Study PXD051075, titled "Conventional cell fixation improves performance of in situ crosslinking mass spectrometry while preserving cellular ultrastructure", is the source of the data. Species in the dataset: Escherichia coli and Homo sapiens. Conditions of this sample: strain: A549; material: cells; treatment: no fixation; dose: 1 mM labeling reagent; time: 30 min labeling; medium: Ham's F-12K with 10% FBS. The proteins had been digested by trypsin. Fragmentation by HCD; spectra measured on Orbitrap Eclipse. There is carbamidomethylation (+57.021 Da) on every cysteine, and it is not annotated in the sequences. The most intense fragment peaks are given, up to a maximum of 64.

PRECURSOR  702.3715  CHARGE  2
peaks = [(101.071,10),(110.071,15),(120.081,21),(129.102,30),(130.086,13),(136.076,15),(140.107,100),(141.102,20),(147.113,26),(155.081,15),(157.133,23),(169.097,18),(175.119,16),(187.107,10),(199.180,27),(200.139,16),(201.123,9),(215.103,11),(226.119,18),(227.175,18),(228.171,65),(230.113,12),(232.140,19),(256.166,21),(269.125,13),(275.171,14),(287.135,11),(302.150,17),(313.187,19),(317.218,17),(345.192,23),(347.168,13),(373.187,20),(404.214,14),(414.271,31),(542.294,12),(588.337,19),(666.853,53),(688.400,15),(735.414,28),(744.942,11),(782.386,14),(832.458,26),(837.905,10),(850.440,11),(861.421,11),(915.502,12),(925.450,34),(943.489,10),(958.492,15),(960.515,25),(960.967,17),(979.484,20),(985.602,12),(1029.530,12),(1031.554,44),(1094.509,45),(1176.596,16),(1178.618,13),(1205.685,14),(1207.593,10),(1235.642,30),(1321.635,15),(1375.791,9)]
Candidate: APGFAQMLK[Propionyl]EGAK
ID confidence: good
Also possible: n/a
Theoretical neutral mass: 1402.7279 Da
Precursor mass error: +0.4 ppm
Share of listed intensity explained: 39%
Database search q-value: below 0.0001
From protein: T-complex protein 1 subunit theta (CCT8, P50990)
Residues: 8-20
Taxon: Homo sapiens
Precursor neutral mass: 1402.728 Da
Order not fixed by the main ion series: M7-L8, G11-A12
Interpreted peaks: 147.11 y1, 275.17 y3, 404.21 y4, 588.34 y5, 832.46 y7, 960.52 y8, 1031.55 y9, 1178.62 y10, 1235.64 y11, 666.85 y12++, 169.10 b2, 226.12 b3, 373.19 b4, 129.10 y1-H2O, 130.09 y1-NH3, 200.14 y2-H2O, 201.12 y2-NH3, 943.49 y8-NH3, 141.10 a2, 345.19 a4, 302.15 internal PGF, 347.17 internal FAQ, 101.07 imm(Q), 120.08 imm(F)